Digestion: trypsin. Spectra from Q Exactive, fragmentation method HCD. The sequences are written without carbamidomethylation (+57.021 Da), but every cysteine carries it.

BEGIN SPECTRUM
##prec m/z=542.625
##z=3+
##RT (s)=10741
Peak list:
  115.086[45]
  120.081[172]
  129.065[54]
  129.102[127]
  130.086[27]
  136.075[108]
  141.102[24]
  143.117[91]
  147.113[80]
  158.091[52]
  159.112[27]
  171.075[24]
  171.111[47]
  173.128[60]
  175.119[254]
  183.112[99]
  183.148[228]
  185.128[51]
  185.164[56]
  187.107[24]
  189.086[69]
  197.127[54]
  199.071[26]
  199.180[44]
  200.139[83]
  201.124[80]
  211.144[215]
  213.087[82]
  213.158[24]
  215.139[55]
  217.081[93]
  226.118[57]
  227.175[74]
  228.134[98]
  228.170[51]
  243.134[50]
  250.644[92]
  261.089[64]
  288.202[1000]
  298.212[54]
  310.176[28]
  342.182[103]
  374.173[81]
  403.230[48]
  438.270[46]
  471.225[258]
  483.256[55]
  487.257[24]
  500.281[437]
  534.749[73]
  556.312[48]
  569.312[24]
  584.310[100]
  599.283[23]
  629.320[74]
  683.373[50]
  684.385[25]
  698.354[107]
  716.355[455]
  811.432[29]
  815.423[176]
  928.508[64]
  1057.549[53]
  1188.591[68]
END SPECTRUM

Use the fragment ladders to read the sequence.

Precursor neutral mass is 1624.853 Da (m/z 542.625, charge state 3+).

y ions in order from the C-terminus, measured from water plus a proton (19.018):
y1 175.119: +156.101 = R
y2 288.202: +113.083 = L/I
y3 403.230: +115.028 = D
y4 500.281: +97.051 = P
y5 629.320: +129.039 = E
y6 716.355: +87.035 = S
y7 815.423: +99.068 = V
y8 928.508: +113.085 = L/I
y9 1057.549: +129.041 = E
y10 1188.591: +131.042 = M
What remains between the final y ion and the whole peptide (MH+)? 437.27 = a stretch of undetermined residues

The b ions, taken from the N-terminus, build up from a proton (1.007):
b(n) 129.065: +128.058 = a mass that would fit Q, or A + G
b(n) 228.134: +99.069 = V
b(n) 438.270: +210.136 = a mass that would fit L/I + P
b(n) 569.312: +131.042 = M
b(n) 698.354: +129.042 = E
b(n) 811.432: +113.078 = L/I

Sequence with mass gaps: (128.058 Da)V(210.136 Da)MELVSEPDLR. L stands for leucine or isoleucine, which have the same mass.

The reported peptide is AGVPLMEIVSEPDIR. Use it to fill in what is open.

128.058 Da is AG, whose residues add up to 128.059.
210.136 Da is PL, whose residues add up to 210.137.
Whole peptide: calculated 1624.849 Da, measured 1624.853.

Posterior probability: 99%
What each peak is: {"b2+": 129.065, "y1-NH3+": 158.091, "internal VS-CO": 159.112, "y1+": 175.119, "internal PL-CO": 183.148, "internal IV-CO": 185.164, "internal VS": 187.107, "internal SE-CO": 189.086, "internal VP": 197.127, "internal SE-H2O": 199.071, "a3+": 200.139, "internal PL": 211.144, "internal PD": 213.087, "internal IV": 213.158, "internal EI-CO": 215.139, "internal SE": 217.081, "b3+": 228.134, "internal EI": 243.134, "y4++": 250.644, "internal ME": 261.089, "y2+": 288.202, "internal PLM": 342.182, "internal LME": 374.173, "y3+": 403.230, "b5+": 438.270, "internal PLME": 471.225, "y4-NH3+": 483.256, "internal LMEI": 487.257, "y4+": 500.281, "b6+": 569.312, "internal PLMEI": 584.310, "y5+": 629.320, "internal PLMEIV": 683.373, "b7+": 698.354, "y6+": 716.355, "b8+": 811.432, "y7+": 815.423, "y8+": 928.508, "y9+": 1057.549, "y10+": 1188.591}